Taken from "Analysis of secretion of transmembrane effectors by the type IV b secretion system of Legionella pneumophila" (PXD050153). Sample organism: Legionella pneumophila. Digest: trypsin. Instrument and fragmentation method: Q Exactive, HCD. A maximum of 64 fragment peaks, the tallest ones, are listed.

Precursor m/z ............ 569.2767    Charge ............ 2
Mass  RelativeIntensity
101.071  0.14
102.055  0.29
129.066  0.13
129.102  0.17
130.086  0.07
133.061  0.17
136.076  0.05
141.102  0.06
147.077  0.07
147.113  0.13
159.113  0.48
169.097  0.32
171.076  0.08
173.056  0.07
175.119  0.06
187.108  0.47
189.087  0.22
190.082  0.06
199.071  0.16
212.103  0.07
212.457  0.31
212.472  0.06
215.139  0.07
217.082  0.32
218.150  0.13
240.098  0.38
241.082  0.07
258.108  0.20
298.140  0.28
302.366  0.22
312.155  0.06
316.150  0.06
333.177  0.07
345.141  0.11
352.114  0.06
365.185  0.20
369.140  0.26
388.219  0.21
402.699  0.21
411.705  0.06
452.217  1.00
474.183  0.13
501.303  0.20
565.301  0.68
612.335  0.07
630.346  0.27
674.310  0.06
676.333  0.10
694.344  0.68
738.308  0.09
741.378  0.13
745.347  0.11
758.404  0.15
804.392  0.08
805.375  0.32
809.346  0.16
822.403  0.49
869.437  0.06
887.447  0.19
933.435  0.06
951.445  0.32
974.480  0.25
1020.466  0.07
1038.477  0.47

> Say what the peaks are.
* 147.113 = y_1 +K
* 218.150 = y_2 +A
* 365.185 = y_3 +M[+15.9949]
* 452.217 = y_4 +S
* 565.301 = y_5 +I
* 694.344 = y_6 +E
* 822.403 = y_7 +Q
* 411.705 = y_7^2
* 951.445 = y_8 +E
* 1038.477 = y_9 +S
* 187.108 = b_2 +VS
* 316.150 = b_3 +E
* 129.102 = y_1-H2O
* 130.086 = y_1-NH3
* 388.219 = y_4-CH4SO
* 501.303 = y_5-CH4SO
* 630.346 = y_6-CH4SO
* 676.333 = y_6-H2O
* 758.404 = y_7-CH4SO
* 804.392 = y_7-H2O
* 805.375 = y_7-NH3
* 402.699 = y_7-H2O^2
* 887.447 = y_8-CH4SO
* 933.435 = y_8-H2O
* 974.480 = y_9-CH4SO
* 1020.466 = y_9-H2O
* 169.097 = b_2-H2O
* 298.140 = b_3-H2O
* 159.113 = a_2
* 189.087 = int. SE-CO
* 199.071 = int. SE-H2O
* 217.082 = int. SE
* 240.098 = int. EQ-H2O
* 258.108 = int. EQ
* 345.141 = int. SEQ
* 474.183 = int. SEQE
* 101.071 = imm(Q)
* 102.055 = imm(E)

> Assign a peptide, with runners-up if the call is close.
1. VSEQEISM[+15.9949]AK, 0.99